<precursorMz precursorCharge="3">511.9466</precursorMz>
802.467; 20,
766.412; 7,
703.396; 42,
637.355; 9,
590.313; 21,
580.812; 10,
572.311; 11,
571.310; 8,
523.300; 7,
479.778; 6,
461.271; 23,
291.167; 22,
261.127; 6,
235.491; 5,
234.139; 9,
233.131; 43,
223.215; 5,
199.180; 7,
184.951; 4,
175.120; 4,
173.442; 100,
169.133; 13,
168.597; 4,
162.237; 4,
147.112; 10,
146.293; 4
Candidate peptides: {"M(+15.99)ILDDKVLEGLGSK": "99%"}
Formula: C66H116N16O23S | Monoisotopic mass: 1532.8120 Da | Error: +3.9 ppm | Matched intensity: 55% | Protein: Transcription termination factor Rho (rho, Q180Y6) | Taxon: Clostridioides difficile
Peak annotations: y1 (147.112); a2 (233.131); b2 (261.127); y3 (291.167); y5 (461.271); y10^2 (523.300); y6-18 (572.311); y11^2 (580.812); y6 (590.313); y12^2 (637.355); y7 (703.396); y8 (802.467)

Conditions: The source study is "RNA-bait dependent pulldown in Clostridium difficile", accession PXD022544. In terms of species, the sample is from Clostridioides difficile 630. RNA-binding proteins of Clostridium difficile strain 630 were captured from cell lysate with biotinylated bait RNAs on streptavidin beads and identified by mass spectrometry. The sample: strain: 630; material: cell lysate; extract: RNA-bait pull-down eluate (streptavidin beads). Peptides were generated by digestion with trypsin. The instrument in this experiment was Orbitrap Fusion; ions were fragmented by HCD.